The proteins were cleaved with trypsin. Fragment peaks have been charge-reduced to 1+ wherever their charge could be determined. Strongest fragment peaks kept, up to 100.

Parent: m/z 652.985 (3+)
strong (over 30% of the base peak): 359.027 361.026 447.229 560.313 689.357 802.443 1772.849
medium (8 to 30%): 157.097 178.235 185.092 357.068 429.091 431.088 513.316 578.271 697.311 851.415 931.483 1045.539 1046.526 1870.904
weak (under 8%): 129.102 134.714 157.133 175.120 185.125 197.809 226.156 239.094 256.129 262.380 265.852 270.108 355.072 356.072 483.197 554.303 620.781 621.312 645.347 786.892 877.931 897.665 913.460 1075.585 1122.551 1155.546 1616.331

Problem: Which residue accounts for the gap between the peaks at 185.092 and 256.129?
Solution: Here the gap is 71.037, a match for alanine (A) with its residue mass of 71.037.

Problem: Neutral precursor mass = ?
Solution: Result 1955.933 Da; calc: (m/z − 1.00728) × 3.

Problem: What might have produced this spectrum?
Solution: SPAEDHFKNEIELGQSR, 0.99

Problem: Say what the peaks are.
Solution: 157.097 = a2; 175.120 = y1; 185.092 = b2; 256.129 = b3; 447.229 = y4; 560.313 = y5; 689.357 = y6; 786.892 = y13++; 802.443 = y7; 851.415 = y14++; 877.931 = y15-H2O++; 913.460 = y8-H2O; 931.483 = y8; 1045.539 = y9; 1772.849 = y15

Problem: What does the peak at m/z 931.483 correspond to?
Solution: Identity of m/z 931.483: y8 - the last 8 residues (EIELGQSR), charge 1+.

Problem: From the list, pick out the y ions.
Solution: y1, y4, y5, y6, y7, y8, y9, y13, y14 and y15.

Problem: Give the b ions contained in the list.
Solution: b2 and b3.

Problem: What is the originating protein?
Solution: tRNA-t(6)A37 methylthiotransferase (LOC113498034, A0A7E5VZG2, Trichoplusia ni), residues 111 to 127.